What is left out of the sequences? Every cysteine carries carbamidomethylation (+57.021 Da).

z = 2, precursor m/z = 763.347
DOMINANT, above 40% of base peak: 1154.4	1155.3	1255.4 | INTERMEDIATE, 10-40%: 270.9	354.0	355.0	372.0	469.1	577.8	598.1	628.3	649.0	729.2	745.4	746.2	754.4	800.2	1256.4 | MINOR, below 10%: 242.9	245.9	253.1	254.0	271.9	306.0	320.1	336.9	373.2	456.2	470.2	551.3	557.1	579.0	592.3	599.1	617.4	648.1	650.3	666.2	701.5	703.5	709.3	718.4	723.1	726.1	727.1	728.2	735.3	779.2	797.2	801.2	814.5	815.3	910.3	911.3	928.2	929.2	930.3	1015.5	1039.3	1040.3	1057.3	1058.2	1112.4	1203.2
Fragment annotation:
y_2 +MR	306.0
y_4 +EY	598.1
y_5 +M	729.2
y_6 +A	800.2
y_7 +E	929.2
y_9 +PQ	1154.4
y_9^2+	577.8
y_10 +T	1255.4
y_10^2+	628.3
b_3 +NGV	270.9
b_4 +T	372.0
b_7 +PQE	726.1
b_8 +A	797.2
b_9 +M	928.2
b_3-18	253.1
b_3-17	254.0
b_4-18	354.0
b_4-17	355.0
b_7-17	709.3
b_8-18	779.2
b_9-18	910.3
a_3	242.9
y_3 or b_5	469.1
precursor-18^2+	754.4
b_4 iso1	373.2
y_4 iso1	599.1
y_6 iso1	801.2
y_7 iso1	930.3
y_9 iso1	1155.3
y_10 iso1	1256.4
Likeliest peptide: NGVTPQEAMEYMR
Match confidence: 99%
Modifications: none
Molecular formula: C63H100N18O22S2
Calculated monoisotopic mass: 1524.6701 Da
Intensity explained: 78%
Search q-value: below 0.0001
From protein: GMP/IMP nucleotidase YrfG (yrfG, P64636)
Location: 43-55
Stretches of unproven order: N1-V3, P5-Q6, E10-Y11, M12-R13

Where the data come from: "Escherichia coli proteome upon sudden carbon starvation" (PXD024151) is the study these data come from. The material is from Escherichia coli. Experimental condition: material: cells. Enzymatic digestion was performed using trypsin. The spectra come from LTQ Orbitrap Elite, and fragmentation was by CID. Fragment masses are of low resolution, good to about 0.5 m/z.